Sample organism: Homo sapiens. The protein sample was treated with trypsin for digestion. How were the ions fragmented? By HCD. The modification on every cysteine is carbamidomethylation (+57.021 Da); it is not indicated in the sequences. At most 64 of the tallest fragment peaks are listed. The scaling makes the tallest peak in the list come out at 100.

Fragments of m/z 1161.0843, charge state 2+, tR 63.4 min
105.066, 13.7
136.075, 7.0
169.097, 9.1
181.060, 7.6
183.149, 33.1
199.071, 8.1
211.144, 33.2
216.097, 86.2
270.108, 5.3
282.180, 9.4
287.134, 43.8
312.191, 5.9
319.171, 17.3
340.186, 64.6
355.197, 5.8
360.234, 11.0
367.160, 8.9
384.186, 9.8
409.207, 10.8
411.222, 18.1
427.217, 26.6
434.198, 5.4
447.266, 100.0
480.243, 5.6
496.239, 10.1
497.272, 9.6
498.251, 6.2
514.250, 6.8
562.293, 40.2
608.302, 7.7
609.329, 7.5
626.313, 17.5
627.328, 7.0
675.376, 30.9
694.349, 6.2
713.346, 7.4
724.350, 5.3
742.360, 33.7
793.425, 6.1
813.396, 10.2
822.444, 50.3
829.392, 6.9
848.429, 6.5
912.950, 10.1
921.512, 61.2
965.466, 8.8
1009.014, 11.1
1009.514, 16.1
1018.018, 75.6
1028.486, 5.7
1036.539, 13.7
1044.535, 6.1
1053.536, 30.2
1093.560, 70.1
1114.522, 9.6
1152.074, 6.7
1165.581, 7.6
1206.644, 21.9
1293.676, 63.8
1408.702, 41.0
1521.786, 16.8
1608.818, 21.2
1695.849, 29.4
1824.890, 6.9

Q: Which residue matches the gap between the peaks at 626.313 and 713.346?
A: Spacing 87.033 -> serine (S), residue mass 87.032.

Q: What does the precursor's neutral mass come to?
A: The value is 2320.154 Da, the product of (m/z − 1.00728) and 2.

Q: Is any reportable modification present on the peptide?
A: None to report.

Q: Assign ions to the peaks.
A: 360.234 [y3 +GRK] | 447.266 [y4 +S] | 562.293 [y5 +D] | 675.376 [y6 +L] | 822.444 [y7 +F] | 921.512 [y8 +V] | 1036.539 [y9 +D] | 1093.560 [y10 +G] | 1206.644 [y11 +L] | 1293.676 [y12 +S] | 1408.702 [y13 +D] | 1521.786 [y14 +L] | 1608.818 [y15 +S] | 1695.849 [y16 +S] | 848.429 [y16(2+)] | 1824.890 [y17 +E] | 912.950 [y17(2+)] | 1018.018 [y19(2+) +PL] | 1053.536 [y20(2+) +A] | 216.097 [b2 +SQ] | 287.134 [b3 +A] | 384.186 [b4 +P] | 497.272 [b5 +L] | 626.313 [b6 +E] | 713.346 [b7 +S] | 1028.486 [b10 +SLD] | 1009.014 [y19-H2O(2+)] | 1044.535 [y20-H2O(2+)] | 199.071 [b2-NH3] | 270.108 [b3-NH3] | 367.160 [b4-NH3] | 480.243 [b5-NH3] | 608.302 [b6-H2O] | 1152.074 [precursor-H2O(2+)] | 169.097 [int(AP)] | 183.149 [int(PL-CO)] | 211.144 [int(PL)] | 282.180 [int(APL)] | 340.186 [int(PLE)] | 411.222 [int(APLE)] | 427.217 [int(PLES)] | 514.250 [int(PLESS)] | 1009.514 [y19-H2O(2+) 13C]

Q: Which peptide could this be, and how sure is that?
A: SQAPLESSLDSLGDVFLDSGRK
Match probability: 99%

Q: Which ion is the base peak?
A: The ion observed at m/z 447.266 is y4. It represents the last 4 residues (SGRK), charge 1+.